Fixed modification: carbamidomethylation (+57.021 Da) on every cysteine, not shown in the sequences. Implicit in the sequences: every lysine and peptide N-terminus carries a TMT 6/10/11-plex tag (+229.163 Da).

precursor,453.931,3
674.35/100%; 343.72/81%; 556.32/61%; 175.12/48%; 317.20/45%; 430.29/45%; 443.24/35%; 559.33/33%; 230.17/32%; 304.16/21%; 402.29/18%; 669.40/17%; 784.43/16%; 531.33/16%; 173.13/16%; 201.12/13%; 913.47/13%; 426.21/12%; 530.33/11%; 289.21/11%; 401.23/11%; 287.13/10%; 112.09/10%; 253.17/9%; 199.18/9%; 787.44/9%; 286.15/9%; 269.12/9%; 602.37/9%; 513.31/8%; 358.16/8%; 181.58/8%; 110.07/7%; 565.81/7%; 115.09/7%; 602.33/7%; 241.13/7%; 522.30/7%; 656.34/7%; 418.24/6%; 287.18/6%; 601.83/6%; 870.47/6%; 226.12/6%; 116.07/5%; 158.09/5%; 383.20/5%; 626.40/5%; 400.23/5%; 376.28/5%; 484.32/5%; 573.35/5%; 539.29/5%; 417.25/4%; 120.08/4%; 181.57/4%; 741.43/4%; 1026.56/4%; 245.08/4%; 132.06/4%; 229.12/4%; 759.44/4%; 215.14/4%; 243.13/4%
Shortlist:
#1 SLEDLLRER (confidence 99%)
Mods: only the fixed ones
Elemental formula: C55[13C]4H103N16[15N]O19
Calculated mass: 1358.7721 Da
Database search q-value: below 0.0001
Observed mass: 1358.771 Da
Order not fixed by the main ion series: L6-R7
Fragment assignments: 175.12 y1; 304.16 y2; 573.35 y4; 287.18 y4^2+; 343.72 y5^2+; 401.23 y6^2+; 522.30 y8^2+; 317.20 b1; 430.29 b2; 559.33 b3; 674.35 b4; 787.44 b5; 158.09 y1-NH3; 286.15 y2-H2O; 287.13 y2-NH3; 443.24 y3-NH3; 556.32 y4-NH3; 669.40 y5-NH3; 784.43 y6-NH3; 913.47 y7-NH3; 1026.56 y8-NH3; 656.34 b4-H2O; 289.21 a1; 402.29 a2; 531.33 a3; 201.12 internal DL-CO; 215.14 internal LE-CO; 229.12 internal DL; 243.13 internal LE; 245.08 internal ED; 358.16 internal LED; 112.09 immonium R-NH3; 230.17 tag ion

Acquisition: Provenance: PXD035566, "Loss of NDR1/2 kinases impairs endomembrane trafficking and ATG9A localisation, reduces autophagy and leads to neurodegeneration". Taxon: Mus musculus. Conditions of this sample: strain: C57BL/6J background; material: hippocampus; time: postnatal day 20; extract: total proteome (phospho-enrichment flow-through), high-pH reversed-phase fraction; tmt mix: 5 control and 5 Ndr1/2 double knockout hippocampi; fraction: high-pH fraction 4. Digestion: trypsin. Instrument and fragmentation method: Orbitrap Eclipse, HCD.